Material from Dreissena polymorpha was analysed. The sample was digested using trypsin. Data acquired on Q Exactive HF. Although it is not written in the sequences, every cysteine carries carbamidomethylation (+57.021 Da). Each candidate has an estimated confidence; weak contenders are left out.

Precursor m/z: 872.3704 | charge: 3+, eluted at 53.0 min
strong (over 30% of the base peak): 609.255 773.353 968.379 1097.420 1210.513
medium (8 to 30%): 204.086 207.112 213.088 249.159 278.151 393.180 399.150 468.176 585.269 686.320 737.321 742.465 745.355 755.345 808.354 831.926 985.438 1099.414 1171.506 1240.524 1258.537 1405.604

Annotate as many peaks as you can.
y(2) +MK = 278.151 | y(3) +D = 393.180 | y(5) +TD = 609.255 | y(6) +Q = 737.321 | y(7) +A = 808.354 | y(8) +C = 968.379 | y(9) +E = 1097.420 | y(10) +I = 1210.513 | b(6) = 585.269 | b(7) +T = 686.320 | b(8) +S = 773.353 | b(10) +PD = 985.438 | b(12) +GE = 1171.506 | b(13) +S = 1258.537 | b(14) +F = 1405.604 | b(8)-18 = 755.345 | b(13)-18 = 1240.524 | a(8) = 745.355 | int. PD = 213.088 | int. PDGE = 399.150

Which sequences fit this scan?
GADRNATSPDGESFIECAQTDDMK (99%)

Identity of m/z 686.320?
It is b(7) at m/z 686.320: the first 7 residues (GADRNAT), charge 1+.

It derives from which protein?
Myotrophin (DPMN_006282, A0A9D4RXL2), residues 91 to 114.